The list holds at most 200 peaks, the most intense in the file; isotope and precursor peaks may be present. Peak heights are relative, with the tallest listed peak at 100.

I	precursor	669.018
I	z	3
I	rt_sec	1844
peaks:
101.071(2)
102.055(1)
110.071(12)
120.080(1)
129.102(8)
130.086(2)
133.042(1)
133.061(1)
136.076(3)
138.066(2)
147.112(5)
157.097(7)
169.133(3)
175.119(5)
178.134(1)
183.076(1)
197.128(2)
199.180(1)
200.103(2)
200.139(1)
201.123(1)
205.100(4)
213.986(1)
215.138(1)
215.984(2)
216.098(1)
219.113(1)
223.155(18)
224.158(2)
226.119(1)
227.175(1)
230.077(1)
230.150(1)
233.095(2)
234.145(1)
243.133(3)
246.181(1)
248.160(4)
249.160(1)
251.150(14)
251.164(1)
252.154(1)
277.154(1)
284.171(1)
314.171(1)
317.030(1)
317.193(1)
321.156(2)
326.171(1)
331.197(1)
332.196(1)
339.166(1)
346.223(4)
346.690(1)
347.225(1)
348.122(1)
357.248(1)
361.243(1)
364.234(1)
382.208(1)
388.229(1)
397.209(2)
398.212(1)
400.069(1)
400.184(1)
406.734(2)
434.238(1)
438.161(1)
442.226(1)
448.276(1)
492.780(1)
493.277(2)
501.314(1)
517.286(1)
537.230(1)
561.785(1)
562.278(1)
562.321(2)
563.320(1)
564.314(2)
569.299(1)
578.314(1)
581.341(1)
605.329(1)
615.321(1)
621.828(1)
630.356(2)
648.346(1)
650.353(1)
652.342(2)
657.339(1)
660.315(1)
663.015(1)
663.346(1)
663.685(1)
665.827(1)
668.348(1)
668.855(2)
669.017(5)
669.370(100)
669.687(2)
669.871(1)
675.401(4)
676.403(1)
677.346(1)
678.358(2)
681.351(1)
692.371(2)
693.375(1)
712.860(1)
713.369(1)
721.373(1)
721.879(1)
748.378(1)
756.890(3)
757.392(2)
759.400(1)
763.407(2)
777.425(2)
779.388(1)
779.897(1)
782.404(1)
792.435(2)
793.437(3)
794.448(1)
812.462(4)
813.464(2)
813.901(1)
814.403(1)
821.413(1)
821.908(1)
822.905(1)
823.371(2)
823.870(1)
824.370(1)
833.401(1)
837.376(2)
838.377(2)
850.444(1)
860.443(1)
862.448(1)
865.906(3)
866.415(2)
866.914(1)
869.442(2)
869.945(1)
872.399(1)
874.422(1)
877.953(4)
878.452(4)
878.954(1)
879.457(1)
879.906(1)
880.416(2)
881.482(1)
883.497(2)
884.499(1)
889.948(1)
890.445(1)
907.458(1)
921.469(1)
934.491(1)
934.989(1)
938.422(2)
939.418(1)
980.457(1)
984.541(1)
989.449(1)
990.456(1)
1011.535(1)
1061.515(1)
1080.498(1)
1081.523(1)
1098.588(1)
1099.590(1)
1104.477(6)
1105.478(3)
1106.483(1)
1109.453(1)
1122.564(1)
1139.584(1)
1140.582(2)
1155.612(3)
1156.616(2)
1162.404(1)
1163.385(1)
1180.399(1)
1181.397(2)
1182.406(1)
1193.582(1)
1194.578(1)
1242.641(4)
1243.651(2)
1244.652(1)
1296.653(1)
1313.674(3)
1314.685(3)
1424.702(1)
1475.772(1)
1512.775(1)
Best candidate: no confident match

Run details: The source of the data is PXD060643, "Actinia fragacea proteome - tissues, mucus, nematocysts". Organism of origin: Actinia fragacea. Recorded for this sample: material: nematocysts; extract: SDT buffer protein extract, trypsin digest. Proteins were subjected to digestion with trypsin. The instrument was Q Exactive HF.